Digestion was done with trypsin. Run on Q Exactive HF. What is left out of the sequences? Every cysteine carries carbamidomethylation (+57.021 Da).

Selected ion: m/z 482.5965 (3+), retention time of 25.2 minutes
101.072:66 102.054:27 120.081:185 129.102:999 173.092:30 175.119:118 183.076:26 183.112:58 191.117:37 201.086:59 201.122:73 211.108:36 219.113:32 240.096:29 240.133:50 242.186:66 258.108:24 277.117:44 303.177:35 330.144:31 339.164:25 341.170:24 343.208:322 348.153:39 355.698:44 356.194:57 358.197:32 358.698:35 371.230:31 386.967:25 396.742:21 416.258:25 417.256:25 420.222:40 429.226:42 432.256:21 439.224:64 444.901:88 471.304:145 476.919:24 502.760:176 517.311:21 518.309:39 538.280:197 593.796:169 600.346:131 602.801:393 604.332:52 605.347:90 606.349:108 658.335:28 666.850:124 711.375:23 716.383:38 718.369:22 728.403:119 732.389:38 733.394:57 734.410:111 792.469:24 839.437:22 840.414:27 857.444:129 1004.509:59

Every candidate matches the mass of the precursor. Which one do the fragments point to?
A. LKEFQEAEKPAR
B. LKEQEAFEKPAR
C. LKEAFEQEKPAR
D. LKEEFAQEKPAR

Choose C, LKEAFEQEKPAR. Series b and y, matched ions: 9 for A, 9 for B, 15 for C and 11 for D.

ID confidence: confident, 99%
Labelled peaks: 101.072 -> imm. Q; 102.054 -> imm. E; 120.081 -> imm. F; 173.092 -> internal EA-CO; 175.119 -> y1; 183.076 -> internal EA-H2O; 191.117 -> internal AF-CO; 201.086 -> internal EA; 219.113 -> internal AF; 240.096 -> internal EQ-H2O; 242.186 -> b2; 258.108 -> internal EQ; 277.117 -> internal FE; 330.144 -> internal EAF-H2O; 343.208 -> y3; 348.153 -> internal EAF; 355.698 -> y6-H2O^2; 356.194 -> y6-NH3^2; 371.230 -> b3; 420.222 -> y7-H2O^2; 429.226 -> y7^2; 444.901 -> y11^3; 471.304 -> y4; 476.919 -> prec-NH3^3; 502.760 -> y8^2; 538.280 -> y9^2; 593.796 -> y10-H2O^2; 600.346 -> y5; 602.801 -> y10^2; 658.335 -> y11-NH3^2; 666.850 -> y11^2; 711.375 -> y6-NH3; 718.369 -> b6; 728.403 -> y6; 839.437 -> y7-H2O; 840.414 -> y7-NH3; 857.444 -> y7; 1004.509 -> y8